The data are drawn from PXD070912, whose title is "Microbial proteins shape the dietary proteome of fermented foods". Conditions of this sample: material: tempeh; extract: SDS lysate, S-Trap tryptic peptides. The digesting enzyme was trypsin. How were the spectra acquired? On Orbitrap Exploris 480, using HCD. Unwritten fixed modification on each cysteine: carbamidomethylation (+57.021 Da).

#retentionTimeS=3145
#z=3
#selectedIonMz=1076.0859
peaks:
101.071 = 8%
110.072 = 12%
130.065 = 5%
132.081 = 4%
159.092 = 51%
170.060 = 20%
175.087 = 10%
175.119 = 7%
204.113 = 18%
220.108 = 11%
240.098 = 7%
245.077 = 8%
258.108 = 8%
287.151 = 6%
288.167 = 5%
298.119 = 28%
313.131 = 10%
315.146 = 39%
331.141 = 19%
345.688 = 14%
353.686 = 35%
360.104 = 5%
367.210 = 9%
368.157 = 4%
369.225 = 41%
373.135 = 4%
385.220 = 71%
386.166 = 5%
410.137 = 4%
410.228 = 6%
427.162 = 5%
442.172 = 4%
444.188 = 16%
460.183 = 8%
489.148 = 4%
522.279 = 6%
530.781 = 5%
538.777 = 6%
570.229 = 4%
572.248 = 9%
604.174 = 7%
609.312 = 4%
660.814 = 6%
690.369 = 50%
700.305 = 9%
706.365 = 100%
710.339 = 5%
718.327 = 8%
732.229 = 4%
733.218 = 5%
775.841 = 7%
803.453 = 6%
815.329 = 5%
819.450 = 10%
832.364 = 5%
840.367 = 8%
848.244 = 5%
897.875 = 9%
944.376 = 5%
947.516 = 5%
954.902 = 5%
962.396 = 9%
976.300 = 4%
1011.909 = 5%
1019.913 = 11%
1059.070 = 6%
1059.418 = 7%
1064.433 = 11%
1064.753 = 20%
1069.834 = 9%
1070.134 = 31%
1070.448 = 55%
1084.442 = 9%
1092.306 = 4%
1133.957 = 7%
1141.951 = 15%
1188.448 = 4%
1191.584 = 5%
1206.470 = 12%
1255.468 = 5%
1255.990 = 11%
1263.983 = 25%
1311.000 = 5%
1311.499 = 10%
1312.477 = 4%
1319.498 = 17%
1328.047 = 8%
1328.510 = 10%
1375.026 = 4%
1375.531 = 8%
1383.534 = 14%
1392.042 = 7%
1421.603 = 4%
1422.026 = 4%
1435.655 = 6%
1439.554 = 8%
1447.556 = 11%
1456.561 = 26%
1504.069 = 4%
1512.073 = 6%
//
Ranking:
#1 WQEQQDEDEDEDEDDEDEQIPSHPP[+15.9949]R (prob. 65%)
#2 WQEQQDEDEDEDEDDEDEQIPSHP[+15.9949]PR (prob. 5%)
Same sequence; the site is what is uncertain.
Annotated peaks for the first candidate: y6 at 706.365, y3 at 385.220, imm. W at 159.092, b2 at 315.146, y6^2 at 353.686, b2-17 at 298.119, y24^2 at 1456.561, y21^2 at 1263.983, y22-17^2 at 1319.498, b3 at 444.188, y19^2 at 1141.951, y23-17^2 at 1383.534, y20^2 at 1206.470, imm. H at 110.072, y24-18^2 at 1447.556, y17^2 at 1019.913, y7 at 819.450, b5 at 700.305, y3-18 at 367.210, b4 at 572.248, y18^2 at 1084.442, y15^2 at 897.875, y16^2 at 962.396, y14^2 at 840.367, int(QE) at 258.108, y12^2 at 718.327, int(DE) at 245.077, imm. Q at 101.071, y13^2 at 775.841, y1 at 175.119, int(QE-18) at 240.098, y23^2 at 1392.042, y4 at 522.279, y7^2 at 410.228, y12 at 1435.655, a2 at 287.151, y9^2 at 538.777, y25-17^2 at 1512.073, y11^2 at 660.814, b3-17 at 427.162, b7 at 944.376, y21-17^2 at 1255.468, int(QEQ) at 386.166, int(DED) at 360.104, y10 at 1191.584, b6 at 815.329, y8 at 947.516, y2 at 288.167, int(DEDE) at 489.148, b9 at 1188.448, int(QDE) at 373.135, int(QEQ-18) at 368.157, y5 at 609.312